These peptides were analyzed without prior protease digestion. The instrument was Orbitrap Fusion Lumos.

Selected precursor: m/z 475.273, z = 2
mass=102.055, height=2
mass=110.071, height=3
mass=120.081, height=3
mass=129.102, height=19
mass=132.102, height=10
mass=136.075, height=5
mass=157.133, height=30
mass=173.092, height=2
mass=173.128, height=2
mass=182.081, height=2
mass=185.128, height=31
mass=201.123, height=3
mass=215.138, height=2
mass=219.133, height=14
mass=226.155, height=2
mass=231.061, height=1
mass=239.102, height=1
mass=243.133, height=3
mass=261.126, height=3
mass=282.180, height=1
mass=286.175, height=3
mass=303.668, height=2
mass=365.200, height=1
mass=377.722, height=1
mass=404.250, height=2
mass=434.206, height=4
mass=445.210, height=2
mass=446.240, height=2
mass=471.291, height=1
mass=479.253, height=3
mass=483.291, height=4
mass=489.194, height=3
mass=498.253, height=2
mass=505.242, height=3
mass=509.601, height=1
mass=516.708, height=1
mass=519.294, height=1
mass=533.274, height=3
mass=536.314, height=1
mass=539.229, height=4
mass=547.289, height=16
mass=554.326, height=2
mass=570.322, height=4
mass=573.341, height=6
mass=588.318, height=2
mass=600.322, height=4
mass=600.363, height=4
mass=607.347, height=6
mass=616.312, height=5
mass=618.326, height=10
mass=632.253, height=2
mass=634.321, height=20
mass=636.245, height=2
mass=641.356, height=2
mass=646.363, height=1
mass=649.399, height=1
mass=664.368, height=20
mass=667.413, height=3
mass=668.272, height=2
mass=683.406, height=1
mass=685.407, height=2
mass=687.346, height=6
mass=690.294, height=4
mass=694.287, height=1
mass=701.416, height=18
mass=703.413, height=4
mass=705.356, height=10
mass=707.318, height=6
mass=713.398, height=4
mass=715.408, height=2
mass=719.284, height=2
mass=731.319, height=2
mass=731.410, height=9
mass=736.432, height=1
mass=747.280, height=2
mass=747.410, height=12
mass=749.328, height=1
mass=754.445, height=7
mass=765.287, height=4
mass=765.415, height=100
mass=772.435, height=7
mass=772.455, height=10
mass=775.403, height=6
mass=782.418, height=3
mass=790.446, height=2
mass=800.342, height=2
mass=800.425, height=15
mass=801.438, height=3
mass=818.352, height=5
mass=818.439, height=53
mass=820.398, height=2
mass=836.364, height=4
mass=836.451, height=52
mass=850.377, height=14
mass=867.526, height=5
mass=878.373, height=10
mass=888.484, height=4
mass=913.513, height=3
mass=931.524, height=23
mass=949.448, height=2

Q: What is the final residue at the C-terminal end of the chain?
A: The residue is leucine or isoleucine (L/I).

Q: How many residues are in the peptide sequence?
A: The peptide has 9 residues.

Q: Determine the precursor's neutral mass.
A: That works out to 948.531 Da: (m/z − 1.00728) × 2.

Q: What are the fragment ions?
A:
y1 132.102
y2 219.133
y4 479.253
y5 607.347
y6 664.368
y7 765.415
y8 836.451
b2 185.128
b3 286.175
b5 471.291
b6 618.326
b7 731.410
b8 818.439
y2-H2O 201.123
y6-H2O 646.363
y7-CH4SO 701.416
y7-H2O 747.410
y8-CH4SO 772.455
b6-CH4SO 554.326
b7-CH4SO 667.413
b7-H2O 713.398
b8-CH4SO 754.445
b8-H2O 800.425
a2 157.133
a7 703.413
a8 790.446
internal-AT 173.092
internal-M(+15.99)L 261.126
internal-TGKM(+15.99) 434.206
internal-GKM(+15.99)L 446.240

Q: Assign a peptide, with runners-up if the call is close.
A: {"IATGKM(+15.99)LSL": "99%"}

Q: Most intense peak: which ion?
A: Peak at m/z 765.415, assigned y7: the last 7 residues (TGKMLSL), charge 1+.

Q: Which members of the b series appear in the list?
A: b2, b3, b5, b6, b7 and b8.

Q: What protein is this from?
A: Pro-cathepsin H (CTSH, P09668, Homo sapiens), residues 156 to 164.